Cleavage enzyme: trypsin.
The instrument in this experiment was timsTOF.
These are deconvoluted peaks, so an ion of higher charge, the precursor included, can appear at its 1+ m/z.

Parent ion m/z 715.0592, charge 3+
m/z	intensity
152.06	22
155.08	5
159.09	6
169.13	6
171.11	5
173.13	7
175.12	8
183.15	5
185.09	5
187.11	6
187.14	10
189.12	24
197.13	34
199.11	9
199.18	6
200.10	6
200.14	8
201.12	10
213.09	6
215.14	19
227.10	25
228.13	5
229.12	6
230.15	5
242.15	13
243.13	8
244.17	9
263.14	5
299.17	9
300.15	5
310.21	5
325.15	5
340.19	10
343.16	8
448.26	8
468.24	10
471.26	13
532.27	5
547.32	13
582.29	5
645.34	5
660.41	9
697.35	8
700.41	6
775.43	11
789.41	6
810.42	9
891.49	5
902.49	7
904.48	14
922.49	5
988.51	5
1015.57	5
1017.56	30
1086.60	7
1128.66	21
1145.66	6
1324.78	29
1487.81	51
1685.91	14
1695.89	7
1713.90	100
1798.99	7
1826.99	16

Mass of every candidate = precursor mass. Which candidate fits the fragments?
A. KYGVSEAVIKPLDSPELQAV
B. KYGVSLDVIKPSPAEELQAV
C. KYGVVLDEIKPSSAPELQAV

Choice C (KYGVVLDEIKPSSAPELQAV). Counting the matched b and y ions gives 6 for A, 5 for B and 11 for C.

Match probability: 0.99
Assigned peaks: b16 (1713.90) | b14 (1487.81) | b9 (1017.56) | y2 (189.12) | b17 (1826.99) | a16 (1685.91) | b8 (904.48) | b5 (547.32) | b7 (775.43) | PEL internal (340.19) | PELQ internal (468.24) | b6 (660.41) | y3-H2O (299.17) | b4 (448.26) | PSSA internal (343.16) | a17 (1798.99) | b10 (1145.66) | y2-H2O (171.11) | y3-NH3 (300.15)